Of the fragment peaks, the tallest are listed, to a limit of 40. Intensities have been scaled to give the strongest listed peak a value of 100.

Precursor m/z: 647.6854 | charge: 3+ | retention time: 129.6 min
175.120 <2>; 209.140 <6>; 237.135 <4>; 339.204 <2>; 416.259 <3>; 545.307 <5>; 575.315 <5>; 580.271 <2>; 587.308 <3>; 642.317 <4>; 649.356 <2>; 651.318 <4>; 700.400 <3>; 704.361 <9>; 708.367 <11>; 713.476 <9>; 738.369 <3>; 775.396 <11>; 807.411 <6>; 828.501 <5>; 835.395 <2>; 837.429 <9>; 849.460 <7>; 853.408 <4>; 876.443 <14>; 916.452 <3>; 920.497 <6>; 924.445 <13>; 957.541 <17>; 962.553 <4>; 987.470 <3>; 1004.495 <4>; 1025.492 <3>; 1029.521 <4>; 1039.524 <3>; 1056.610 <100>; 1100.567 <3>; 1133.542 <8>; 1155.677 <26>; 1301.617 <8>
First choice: TALLAVAPAEQTAETVEAR
Conf.: almost certain, 99%
Alternatives: none in contention
Modified residues: none | Formula: C83H141N23O30 | Calculated mass: 1940.0215 Da | Mass error: +6.6 ppm | Share of listed intensity explained: 24% | Observed mass: 1940.034 Da
Annotation:
175.12: y1
339.20: int. AVAP
575.32: y5
642.32: y12-H2O(2+)
651.32: y12(2+)
704.36: y6
775.40: y7
876.44: y8
920.50: y18(2+)
987.47: y9-NH3
1004.50: y9
1133.54: y10
1301.62: y12
Probable co-eluting peptide: LLPLQAM(+15.99)ETSEYEQLR, charge 3, m/z 646.33; its peaks: y3 416.26, y4 545.31, y5 708.37, y7 924.45, y8 1025.49, b10 1100.57

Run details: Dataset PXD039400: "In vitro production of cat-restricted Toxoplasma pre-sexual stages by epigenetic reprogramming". Species listed for the study: Homo sapiens and Toxoplasma gondii RH. Sample details: strain: RH AP2XII-1 mAID / AP2XI-2 mAID; material: infected human foreskin fibroblast cells; genotype: AP2XII-1 and AP2XI-2 conditional double knockdown (auxin-inducible degron); treatment: indole-3-acetic acid (AP2 depletion); time: 48 h; medium: DMEM with 10% fetal bovine serum. Proteins were proteolysed with trypsin. Measured on Q Exactive HF.